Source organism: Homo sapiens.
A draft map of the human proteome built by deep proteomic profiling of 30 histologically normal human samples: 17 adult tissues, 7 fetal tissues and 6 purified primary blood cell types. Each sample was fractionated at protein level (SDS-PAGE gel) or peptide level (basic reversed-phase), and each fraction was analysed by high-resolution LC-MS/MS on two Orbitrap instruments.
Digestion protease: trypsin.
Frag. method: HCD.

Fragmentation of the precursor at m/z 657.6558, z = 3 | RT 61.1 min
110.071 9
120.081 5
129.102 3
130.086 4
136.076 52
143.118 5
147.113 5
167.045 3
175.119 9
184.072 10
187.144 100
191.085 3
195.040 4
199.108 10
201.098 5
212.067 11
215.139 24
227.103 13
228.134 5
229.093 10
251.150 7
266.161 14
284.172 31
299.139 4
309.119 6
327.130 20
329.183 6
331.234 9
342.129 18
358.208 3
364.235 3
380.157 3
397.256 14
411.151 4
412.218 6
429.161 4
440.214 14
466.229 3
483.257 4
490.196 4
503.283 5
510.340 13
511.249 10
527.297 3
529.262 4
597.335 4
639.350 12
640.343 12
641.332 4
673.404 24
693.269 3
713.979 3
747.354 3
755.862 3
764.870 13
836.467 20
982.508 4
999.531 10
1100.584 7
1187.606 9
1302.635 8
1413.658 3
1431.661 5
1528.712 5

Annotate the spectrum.
110.071: immonium H | 129.102: y1-H2O | 130.086: y1-NH3 | 136.076: immonium Y | 147.113: y1 | 187.144: a2 | 199.108: int PE-CO | 201.098: int NN-CO | 215.139: b2 | 227.103: int PE | 228.134: int LN | 229.093: int NN | 251.150: int LH | 266.161: y2-H2O | 284.172: y2 | 329.183: b3 | 342.129: int PED | 364.235: int LLH | 397.256: y3 | 429.161: int PEDS | 490.196: int YYY | 510.340: y4 | 527.297: int YLLH | 673.404: y5 | 693.269: int PEDSTY | 755.862: y12-H2O²⁺ | 764.870: y12²⁺ | 836.467: y6 | 982.508: y7-NH3 | 999.531: y7 | 1100.584: y8 | 1187.606: y9 | 1302.635: y10 | 1413.658: y11-H2O

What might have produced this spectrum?
#1 TLNNPEDSTYYYLLHK, 99%

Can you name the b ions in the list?
b2 and b3.

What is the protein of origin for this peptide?
Myosin-IIIa (MYO3A, Q8NEV4), residues 1501 to 1516.

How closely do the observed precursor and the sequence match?
The error is +1.7 ppm, given a calculated m/z of 657.6547.

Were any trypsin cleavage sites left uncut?
No missed sites.